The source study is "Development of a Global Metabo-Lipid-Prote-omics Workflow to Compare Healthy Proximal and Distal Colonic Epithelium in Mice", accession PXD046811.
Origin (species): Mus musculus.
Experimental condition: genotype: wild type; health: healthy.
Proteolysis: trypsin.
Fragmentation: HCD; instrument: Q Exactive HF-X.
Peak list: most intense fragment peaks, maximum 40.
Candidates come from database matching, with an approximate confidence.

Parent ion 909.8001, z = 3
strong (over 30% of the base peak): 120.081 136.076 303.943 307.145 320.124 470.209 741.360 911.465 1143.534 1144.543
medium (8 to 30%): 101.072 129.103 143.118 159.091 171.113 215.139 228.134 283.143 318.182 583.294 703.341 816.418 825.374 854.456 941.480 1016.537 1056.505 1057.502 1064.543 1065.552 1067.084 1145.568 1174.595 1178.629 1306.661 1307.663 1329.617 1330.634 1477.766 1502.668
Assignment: LNQEDSDNEKIALLQSLLDDANLR
Reliability: tentative, 60%
Competing matches: other (tentative, 40%)
Neutral mass: 2726.378 Da
Ions assigned: 101.07 immonium Q, 228.13 b2, 703.34 y6, 816.42 y7, 1016.54 y9, 1307.66 y23(2+)
Further peaks fit a co-eluting peptide: GIFGDWSDSISALYC(+57.02)K, 2+, precursor 909.93. Ions: 171.11 b2, 307.15 y2, 318.18 b3, 470.21 y3, 583.29 y4, 741.36 y6, 941.48 y8, 1056.51 y9, 1143.53 y10, 1329.62 y11